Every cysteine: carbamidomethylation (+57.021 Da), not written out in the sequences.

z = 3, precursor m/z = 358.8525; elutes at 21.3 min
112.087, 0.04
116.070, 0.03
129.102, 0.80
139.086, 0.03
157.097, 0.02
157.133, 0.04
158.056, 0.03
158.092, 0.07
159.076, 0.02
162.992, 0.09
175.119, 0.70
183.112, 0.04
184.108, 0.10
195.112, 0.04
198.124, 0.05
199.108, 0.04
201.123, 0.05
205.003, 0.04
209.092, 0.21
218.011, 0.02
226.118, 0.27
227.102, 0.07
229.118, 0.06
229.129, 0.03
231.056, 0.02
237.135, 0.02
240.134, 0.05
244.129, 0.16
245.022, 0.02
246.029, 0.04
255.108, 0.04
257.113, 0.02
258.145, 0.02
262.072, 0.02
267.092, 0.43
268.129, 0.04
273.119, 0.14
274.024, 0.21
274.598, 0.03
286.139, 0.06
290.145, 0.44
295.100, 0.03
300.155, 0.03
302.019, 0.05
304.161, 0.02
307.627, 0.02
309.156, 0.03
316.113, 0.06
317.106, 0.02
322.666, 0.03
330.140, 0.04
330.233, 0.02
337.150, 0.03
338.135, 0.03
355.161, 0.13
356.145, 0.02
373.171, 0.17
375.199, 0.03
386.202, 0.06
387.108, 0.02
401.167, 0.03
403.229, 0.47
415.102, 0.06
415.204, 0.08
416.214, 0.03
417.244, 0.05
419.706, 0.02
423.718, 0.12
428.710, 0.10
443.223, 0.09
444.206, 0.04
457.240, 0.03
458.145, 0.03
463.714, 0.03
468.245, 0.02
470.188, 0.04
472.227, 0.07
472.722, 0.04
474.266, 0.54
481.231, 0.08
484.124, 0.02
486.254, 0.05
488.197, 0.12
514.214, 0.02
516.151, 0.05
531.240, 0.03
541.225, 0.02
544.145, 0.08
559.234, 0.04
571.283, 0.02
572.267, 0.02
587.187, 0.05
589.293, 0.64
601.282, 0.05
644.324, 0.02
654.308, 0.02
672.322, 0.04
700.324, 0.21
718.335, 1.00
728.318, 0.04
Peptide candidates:
  LDKEN(+0.98)ALDR: 0.50
  LDKEN(+0.98)AIDR: 0.50
Fragment annotation, taking the likeliest candidate:
ion	m/z
R-NH3 immonium	112.087
y1-NH3+	158.092
y1+	175.119
a2+	201.123
b2+	229.118
internal-KE-H2O	240.134
internal-DK	244.129
internal-KE	258.145
y2-NH3+	273.119
y2+	290.145
internal-N(+0.98)AL	300.155
internal-EN(+0.98)A	316.113
internal-DKE-H2O	355.161
internal-DKE	373.171
y3-NH3+	386.202
y3+	403.229
y7-NH3++	415.204
y7++	423.718
internal-KEN(+0.98)A	444.206
y4-NH3+	457.240
b4-H2O+	468.245
y8-H2O++	472.227
y8-NH3++	472.722
y4+	474.266
y8++	481.231
b4+	486.254
internal-DKEN(+0.98)	488.197
y5-H2O+	571.283
y5-NH3+	572.267
y5+	589.293
b5+	601.282
a6+	644.324
b6-H2O+	654.308
b6+	672.322
y6-H2O+	700.324
y6+	718.335

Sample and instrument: Species sampled: Homo sapiens. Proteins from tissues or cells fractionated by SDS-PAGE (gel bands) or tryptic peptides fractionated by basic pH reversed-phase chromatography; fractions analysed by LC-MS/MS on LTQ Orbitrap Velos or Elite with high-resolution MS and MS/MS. Conditions of this sample: clinical group: histologically normal; time: adult; material: prostate; extract: basic reversed-phase peptide fractionation; method: basic reversed-phase fractionation, LTQ Orbitrap Elite; fraction: 10. Protease: trypsin. The data were collected using HCD fragmentation.